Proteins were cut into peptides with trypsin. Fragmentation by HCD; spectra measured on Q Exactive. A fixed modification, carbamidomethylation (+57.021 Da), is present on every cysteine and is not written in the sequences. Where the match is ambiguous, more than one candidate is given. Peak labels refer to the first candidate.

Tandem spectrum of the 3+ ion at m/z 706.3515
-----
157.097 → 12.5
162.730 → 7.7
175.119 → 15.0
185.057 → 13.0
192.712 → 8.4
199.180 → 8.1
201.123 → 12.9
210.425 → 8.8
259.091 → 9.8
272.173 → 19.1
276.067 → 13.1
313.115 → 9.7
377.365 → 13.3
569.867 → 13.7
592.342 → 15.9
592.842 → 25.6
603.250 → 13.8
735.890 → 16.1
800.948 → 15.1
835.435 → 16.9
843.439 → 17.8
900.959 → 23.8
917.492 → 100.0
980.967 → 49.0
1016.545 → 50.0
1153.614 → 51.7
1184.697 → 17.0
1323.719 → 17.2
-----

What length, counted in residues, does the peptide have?
Residue count: 19.

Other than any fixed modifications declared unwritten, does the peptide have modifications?
None to report.

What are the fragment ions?
175.119 y1; 272.173 y2; 917.492 y8; 1016.545 y9; 1153.614 y10; 1323.719 y12; 735.890 y13^2; 843.439 y15^2; 900.959 y16^2; 980.967 y17^2; 157.097 b2; 276.067 internal CD

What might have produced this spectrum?
GVCDQSFGIHVAELANFPR 99%